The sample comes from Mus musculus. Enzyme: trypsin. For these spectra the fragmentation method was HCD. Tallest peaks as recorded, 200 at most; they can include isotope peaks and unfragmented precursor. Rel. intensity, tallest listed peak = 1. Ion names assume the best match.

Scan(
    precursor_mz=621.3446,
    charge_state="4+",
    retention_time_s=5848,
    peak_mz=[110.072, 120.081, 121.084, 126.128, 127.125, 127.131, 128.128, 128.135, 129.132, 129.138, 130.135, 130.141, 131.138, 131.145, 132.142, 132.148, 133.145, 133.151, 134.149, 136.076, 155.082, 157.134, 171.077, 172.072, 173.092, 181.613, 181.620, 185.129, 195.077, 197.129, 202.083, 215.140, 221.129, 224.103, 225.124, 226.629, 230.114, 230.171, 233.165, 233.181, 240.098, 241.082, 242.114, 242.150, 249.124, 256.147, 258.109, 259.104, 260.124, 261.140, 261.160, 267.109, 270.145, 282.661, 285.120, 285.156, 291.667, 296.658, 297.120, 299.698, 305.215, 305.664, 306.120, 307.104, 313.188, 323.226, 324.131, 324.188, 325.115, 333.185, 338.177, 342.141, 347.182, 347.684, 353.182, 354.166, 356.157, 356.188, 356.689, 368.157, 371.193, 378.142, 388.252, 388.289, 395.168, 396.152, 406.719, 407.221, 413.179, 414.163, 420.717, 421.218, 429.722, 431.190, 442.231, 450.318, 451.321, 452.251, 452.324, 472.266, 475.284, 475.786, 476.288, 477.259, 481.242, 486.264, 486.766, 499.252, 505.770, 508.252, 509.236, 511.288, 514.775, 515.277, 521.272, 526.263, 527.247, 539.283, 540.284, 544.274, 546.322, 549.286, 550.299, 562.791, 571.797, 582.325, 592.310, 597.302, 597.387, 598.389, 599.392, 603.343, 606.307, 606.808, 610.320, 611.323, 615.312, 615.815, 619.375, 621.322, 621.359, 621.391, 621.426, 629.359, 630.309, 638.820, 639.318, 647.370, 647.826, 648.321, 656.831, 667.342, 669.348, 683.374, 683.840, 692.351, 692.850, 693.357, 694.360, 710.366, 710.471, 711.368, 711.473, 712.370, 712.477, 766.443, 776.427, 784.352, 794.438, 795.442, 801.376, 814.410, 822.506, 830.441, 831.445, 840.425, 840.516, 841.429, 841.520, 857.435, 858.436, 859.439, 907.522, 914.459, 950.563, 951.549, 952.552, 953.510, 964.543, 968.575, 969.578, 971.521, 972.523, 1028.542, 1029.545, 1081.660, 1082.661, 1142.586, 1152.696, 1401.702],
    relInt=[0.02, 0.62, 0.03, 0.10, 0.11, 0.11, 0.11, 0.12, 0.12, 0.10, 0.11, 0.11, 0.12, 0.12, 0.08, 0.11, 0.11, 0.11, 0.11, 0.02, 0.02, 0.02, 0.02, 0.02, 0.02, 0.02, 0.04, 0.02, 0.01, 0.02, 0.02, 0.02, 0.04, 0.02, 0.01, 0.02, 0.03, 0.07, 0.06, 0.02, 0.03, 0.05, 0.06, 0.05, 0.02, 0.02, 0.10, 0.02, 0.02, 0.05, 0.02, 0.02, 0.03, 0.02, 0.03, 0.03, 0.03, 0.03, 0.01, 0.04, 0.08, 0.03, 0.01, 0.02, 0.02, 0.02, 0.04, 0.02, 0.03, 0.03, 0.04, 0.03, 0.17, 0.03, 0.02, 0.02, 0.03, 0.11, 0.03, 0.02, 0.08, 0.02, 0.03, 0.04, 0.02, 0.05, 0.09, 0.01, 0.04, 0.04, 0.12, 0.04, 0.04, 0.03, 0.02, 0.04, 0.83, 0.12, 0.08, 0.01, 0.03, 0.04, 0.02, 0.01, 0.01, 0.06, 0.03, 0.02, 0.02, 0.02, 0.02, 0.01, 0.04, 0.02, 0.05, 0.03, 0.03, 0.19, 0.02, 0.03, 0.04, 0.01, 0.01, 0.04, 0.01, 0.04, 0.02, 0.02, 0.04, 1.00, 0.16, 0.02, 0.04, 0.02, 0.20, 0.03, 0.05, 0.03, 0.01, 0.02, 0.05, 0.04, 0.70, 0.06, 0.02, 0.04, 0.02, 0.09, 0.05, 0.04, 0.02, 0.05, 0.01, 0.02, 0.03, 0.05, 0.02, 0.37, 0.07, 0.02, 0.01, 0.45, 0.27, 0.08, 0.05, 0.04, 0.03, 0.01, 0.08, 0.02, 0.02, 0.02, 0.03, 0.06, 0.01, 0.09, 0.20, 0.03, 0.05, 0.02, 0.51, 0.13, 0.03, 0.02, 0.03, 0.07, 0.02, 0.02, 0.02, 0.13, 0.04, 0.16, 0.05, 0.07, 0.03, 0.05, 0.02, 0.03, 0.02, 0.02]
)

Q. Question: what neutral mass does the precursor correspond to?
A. Mass (neutral) 2481.349 Da, computed as (m/z − 1.00728) × 4.

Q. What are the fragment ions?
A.
| m/z | ion |
|---|---|
| 451.321 | y1 +K(tmtpro) |
| 598.389 | y2 +F |
| 299.698 | y2²⁺ |
| 711.473 | y3 +L |
| 840.516 | y4 +E |
| 968.575 | y5 +Q |
| 1081.660 | y6 +I |
| 1152.696 | y7 +A |
| 452.251 | b1 +(tmtpro)-M(ox) |
| 539.283 | b2 +S |
| 610.320 | b3 +A |
| 711.368 | b4 +T |
| 858.436 | b5 +F |
| 971.521 | b6 +I |
| 1028.542 | b7 +G |
| 1142.586 | b8 +N |
| 1401.702 | b11 +STA |
| 822.506 | y4-H2O |
| 950.563 | y5-H2O |
| 951.549 | y5-NH3 |
| 475.786 | y5-H2O²⁺ |
| 475.284 | b2-CH4SO |
| 521.272 | b2-H2O |
| 546.322 | b3-CH4SO |
| 592.310 | b3-H2O |
| 647.370 | b4-CH4SO |
| 693.357 | b4-H2O |
| 794.438 | b5-CH4SO |
| 840.425 | b5-H2O |
| 907.522 | b6-CH4SO |
| 953.510 | b6-H2O |
| 964.543 | b7-CH4SO |
| 511.288 | a2 |
| 582.325 | a3 |
| 683.374 | a4 |
| 830.441 | a5 |
| 155.082 | internal AT-H2O |
| 157.134 | internal AI-CO |
| 172.072 | internal GN |
| 173.092 | internal AT |
| 185.129 | internal AI |
| 202.083 | internal NS |
| 221.129 | internal TF-CO |
| 230.114 | internal QE-CO |
| 233.165 | internal FI-CO |
| 240.098 | internal QE-H2O |
| 242.114 | internal SAT-H2O |
| 242.150 | internal IQ |
| 249.124 | internal TF |
| 258.109 | internal QE |
| 259.104 | internal GNS |
| 260.124 | internal SAT |
| 261.160 | internal FI |
| 285.156 | internal IGN |
| 313.188 | internal AIQ |
| 353.182 | internal IQE-H2O |
| 371.193 | internal IQE |
| 442.231 | internal AIQE |
| 120.081 | imm. F |
| 305.215 | tag ion |
| 126.128 | tag reporter |
| 127.125 | tag reporter |
| 127.131 | tag reporter |
| 128.128 | tag reporter |
| 128.135 | tag reporter |
| 129.132 | tag reporter |
| 129.138 | tag reporter |
| 130.135 | tag reporter |
| 130.141 | tag reporter |
| 131.138 | tag reporter |
| 131.145 | tag reporter |
| 132.142 | tag reporter |
| 132.148 | tag reporter |
| 133.145 | tag reporter |
| 133.151 | tag reporter |
| 134.149 | tag reporter |
| 121.084 | imm. F iso1 |
| 452.324 | y1 iso1 |
| 476.288 | y5-H2O²⁺ iso1 |
| 540.284 | b2 iso1 |
| 599.392 | y2 iso1 |
| 611.323 | b3 iso1 |
| 694.360 | b4-H2O iso1 |
| 712.370 | b4 iso1 |
| 712.477 | y3 iso1 |
| 795.442 | b5-CH4SO iso1 |
| 831.445 | a5 iso1 |
| 841.429 | b5-H2O iso1 |
| 841.520 | y4 iso1 |
| 859.439 | b5 iso1 |
| 952.552 | y5-NH3 iso1 |
| 969.578 | y5 iso1 |
| 972.523 | b6 iso1 |
| 1029.545 | b7 iso1 |
| 1082.661 | y6 iso1 |

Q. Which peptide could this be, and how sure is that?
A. (tmtpro)-M(ox)SATFIGNSTAIQELFK(tmtpro)
Est. probability: 99%
Close rivals: nothing close

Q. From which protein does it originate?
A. Tubulin beta-4B chain (Tubb4b, P68372), residues 363 to 379 (other genes whose proteins hold it: 2).

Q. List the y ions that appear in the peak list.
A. y1, y2, y3, y4, y5, y6 and y7.